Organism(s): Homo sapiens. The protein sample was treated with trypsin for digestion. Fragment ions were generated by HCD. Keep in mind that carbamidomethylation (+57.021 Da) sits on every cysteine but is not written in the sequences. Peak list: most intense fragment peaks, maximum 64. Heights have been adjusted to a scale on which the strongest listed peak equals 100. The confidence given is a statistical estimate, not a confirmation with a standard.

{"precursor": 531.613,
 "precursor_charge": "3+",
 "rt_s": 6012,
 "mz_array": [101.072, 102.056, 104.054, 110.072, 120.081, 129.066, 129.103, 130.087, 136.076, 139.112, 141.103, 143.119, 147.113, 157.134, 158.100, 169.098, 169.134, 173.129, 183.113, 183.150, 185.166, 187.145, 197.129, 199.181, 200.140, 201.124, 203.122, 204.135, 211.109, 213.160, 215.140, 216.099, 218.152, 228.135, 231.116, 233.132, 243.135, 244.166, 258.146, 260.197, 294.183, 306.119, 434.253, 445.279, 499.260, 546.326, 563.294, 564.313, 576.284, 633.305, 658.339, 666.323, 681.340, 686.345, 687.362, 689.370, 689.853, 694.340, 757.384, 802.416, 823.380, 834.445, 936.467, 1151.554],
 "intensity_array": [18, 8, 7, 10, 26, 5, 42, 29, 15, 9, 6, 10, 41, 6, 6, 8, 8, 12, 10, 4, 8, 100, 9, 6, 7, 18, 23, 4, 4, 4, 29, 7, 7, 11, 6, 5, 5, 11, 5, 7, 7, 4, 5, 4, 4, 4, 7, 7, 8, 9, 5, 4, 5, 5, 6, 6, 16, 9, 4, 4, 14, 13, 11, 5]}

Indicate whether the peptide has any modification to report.
No, there is none to report.

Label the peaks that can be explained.
147.113 (y1), 434.253 (y3), 563.294 (y4), 694.340 (y5), 823.380 (y6), 936.467 (y7), 1151.554 (y9), 576.284 (y9++), 633.305 (y10++), 689.853 (y11++), 215.140 (b2), 658.339 (b11++), 129.103 (y1-H2O), 130.087 (y1-NH3), 681.340 (y11-NH3++), 197.129 (b2-H2O), 187.145 (a2), 200.140 (internal LN-CO), 216.099 (internal SQ), 228.135 (internal LN), 243.135 (internal LE), 101.072 (imm(Q)), 102.056 (imm(E)), 104.054 (imm(M))

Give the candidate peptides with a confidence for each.
TLLNSQLEMERMK
Reliability: secure, 99%